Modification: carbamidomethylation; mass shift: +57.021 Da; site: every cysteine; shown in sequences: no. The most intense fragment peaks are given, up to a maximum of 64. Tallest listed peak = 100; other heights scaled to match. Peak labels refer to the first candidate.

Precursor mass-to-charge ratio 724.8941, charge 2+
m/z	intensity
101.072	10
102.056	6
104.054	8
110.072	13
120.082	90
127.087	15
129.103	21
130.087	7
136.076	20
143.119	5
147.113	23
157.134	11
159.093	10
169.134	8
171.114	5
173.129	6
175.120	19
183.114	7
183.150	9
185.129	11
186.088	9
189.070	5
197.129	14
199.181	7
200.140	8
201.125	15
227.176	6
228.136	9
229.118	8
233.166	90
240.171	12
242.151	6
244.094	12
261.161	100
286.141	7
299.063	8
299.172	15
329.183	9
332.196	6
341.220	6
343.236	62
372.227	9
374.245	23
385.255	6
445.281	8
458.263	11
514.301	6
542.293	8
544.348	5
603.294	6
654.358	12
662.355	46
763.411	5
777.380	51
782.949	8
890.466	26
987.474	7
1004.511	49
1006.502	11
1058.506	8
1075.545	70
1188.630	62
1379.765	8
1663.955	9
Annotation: y1 (147.113) | y3 (343.236) | y4 (458.263) | y6 (662.355) | y7 (777.380) | y8 (890.466) | y9 (1004.511) | y10 (1075.545) | y11 (1188.630) | b2 (261.161) | b3 (374.245) | b4 (445.281) | y1-H2O (129.103) | y1-NH3 (130.087) | y9-NH3 (987.474) | a2 (233.166) | internal-LA-CO (157.134) | internal-PV-CO (169.134) | internal-LA (185.129) | internal-AN (186.088) | internal-PV (197.129) | internal-LL-CO (199.181) | internal-NL-CO (200.140) | internal-LN(+0.98)-CO (201.125) | internal-LL (227.176) | internal-NL (228.136) | internal-LN(+0.98) (229.118) | internal-LN(+0.98)G (286.141) | internal-LAN (299.172) | imm(F) (120.082)
Suggested sequence: FLLANLN(+0.98)GFDPVK (confidence 0.99)
Modified residues: deamidation on N7
Elemental formula: C69H105N15O19
Calculated mass: 1447.7711 Da
Matched intensity: 75%
Cleavages seen: 9 of 12
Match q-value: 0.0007
Species: Enterobacter cloacae
Precursor neutral mass: 1447.774 Da
Residues the ladder does not order: F1-L2, G8-F9, P11-V12

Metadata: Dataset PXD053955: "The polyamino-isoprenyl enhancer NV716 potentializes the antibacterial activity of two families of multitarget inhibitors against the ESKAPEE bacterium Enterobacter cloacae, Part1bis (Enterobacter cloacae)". The sample originates from Enterobacter cloacae. The digestion used trypsin. Instrument | Q Exactive Plus. Where isotope peaks gave a fragment's charge, it was converted to its singly charged m/z.